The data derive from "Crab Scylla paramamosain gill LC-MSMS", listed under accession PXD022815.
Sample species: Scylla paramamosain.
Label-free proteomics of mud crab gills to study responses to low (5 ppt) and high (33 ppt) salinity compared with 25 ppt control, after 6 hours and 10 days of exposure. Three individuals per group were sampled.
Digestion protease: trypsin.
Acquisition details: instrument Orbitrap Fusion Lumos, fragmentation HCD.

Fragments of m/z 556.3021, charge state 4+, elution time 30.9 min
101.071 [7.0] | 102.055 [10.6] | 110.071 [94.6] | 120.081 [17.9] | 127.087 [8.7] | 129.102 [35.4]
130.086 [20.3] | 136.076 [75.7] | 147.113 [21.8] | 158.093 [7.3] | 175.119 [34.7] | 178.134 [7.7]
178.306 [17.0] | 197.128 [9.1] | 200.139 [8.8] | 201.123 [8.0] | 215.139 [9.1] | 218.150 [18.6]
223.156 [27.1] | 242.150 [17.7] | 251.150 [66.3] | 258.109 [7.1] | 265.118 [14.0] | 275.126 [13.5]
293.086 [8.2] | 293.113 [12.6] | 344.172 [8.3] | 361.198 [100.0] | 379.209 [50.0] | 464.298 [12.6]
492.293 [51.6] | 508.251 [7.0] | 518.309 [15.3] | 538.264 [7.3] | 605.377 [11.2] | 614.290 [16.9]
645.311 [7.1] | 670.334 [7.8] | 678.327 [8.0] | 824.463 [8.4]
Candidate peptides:
  HLQIIYEINHHHLQEVAK - 90%
Modified residues: none; Molecular formula: C101H156N30O27; Precursor mass error: +1.7 ppm; Measured neutral mass: 2221.179 Da; Order not shown by the fragments: H1-L2, Y6-H11, H12-V16
Peak assignments:
101.071 [7.0] [imm Q] | 102.055 [10.6] [imm E] | 110.071 [94.6] [imm H] | 120.081 [17.9] [n/a] | 127.087 [8.7] [n/a] | 129.102 [35.4] [y1-H2O]
130.086 [20.3] [y1-NH3] | 136.076 [75.7] [imm Y] | 147.113 [21.8] [y1] | 158.093 [7.3] [n/a] | 175.119 [34.7] [n/a] | 178.134 [7.7] [n/a]
178.306 [17.0] [n/a] | 197.128 [9.1] [n/a] | 200.139 [8.8] [y2-H2O] | 201.123 [8.0] [y2-NH3] | 215.139 [9.1] [n/a] | 218.150 [18.6] [y2]
223.156 [27.1] [a2] | 242.150 [17.7] [internal LQ] | 251.150 [66.3] [b2] | 258.109 [7.1] [internal QE] | 265.118 [14.0] [internal YE-CO] | 275.126 [13.5] [internal HH]
293.086 [8.2] [n/a] | 293.113 [12.6] [internal YE] | 344.172 [8.3] [n/a] | 361.198 [100.0] [b3-H2O] | 379.209 [50.0] [b3] | 464.298 [12.6] [a4]
492.293 [51.6] [b4] | 508.251 [7.0] [internal HLQE] | 518.309 [15.3] [n/a] | 538.264 [7.3] [n/a] | 605.377 [11.2] [b5] | 614.290 [16.9] [n/a]
645.311 [7.1] [n/a] | 670.334 [7.8] [n/a] | 678.327 [8.0] [n/a] | 824.463 [8.4] [y7]